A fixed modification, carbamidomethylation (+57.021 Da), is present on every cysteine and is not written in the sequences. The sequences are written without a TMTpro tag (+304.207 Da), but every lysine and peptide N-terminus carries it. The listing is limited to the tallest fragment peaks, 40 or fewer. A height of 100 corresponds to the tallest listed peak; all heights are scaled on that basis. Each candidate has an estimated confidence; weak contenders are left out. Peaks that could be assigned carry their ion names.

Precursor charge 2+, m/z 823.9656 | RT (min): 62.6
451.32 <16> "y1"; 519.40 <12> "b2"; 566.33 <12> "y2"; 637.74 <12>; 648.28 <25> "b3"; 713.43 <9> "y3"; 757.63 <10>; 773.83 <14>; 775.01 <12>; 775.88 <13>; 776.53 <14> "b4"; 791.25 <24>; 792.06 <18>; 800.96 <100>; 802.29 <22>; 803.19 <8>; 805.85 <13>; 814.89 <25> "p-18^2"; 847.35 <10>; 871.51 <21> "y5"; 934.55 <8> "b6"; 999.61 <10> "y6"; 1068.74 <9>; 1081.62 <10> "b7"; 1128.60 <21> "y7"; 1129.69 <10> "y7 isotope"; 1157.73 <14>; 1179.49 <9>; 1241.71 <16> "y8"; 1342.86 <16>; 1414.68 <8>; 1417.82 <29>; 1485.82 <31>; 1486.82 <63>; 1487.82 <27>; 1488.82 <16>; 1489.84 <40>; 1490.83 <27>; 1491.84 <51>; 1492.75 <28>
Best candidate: TIEQASFS[+27.9949]K
Probability: 0.90
Modified residues: formylation on S8
Formula: C61[13C]14H121N13[15N]4O23
Mass error: -0.4 ppm
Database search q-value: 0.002
Species: Mus musculus
Measured neutral mass: 1645.917 Da
Order taken from the database: A5-S6

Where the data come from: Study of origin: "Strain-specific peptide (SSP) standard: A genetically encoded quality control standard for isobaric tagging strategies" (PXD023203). Sample organism: Mus musculus. Recorded for this sample: material: liver; mixed channels: liver from 8 mouse strains (129S1/SvImJ, A/J, C57BL/6J, CAST/EiJ, NOD/ShiLtJ, NZO/HlLtJ, PWK/PhJ, WSB/EiJ). The digest was prepared with trypsin. Peptides were fragmented with CID and the spectra were recorded on Orbitrap Eclipse. Fragments were measured at unit resolution, so match them within 0.5 m/z.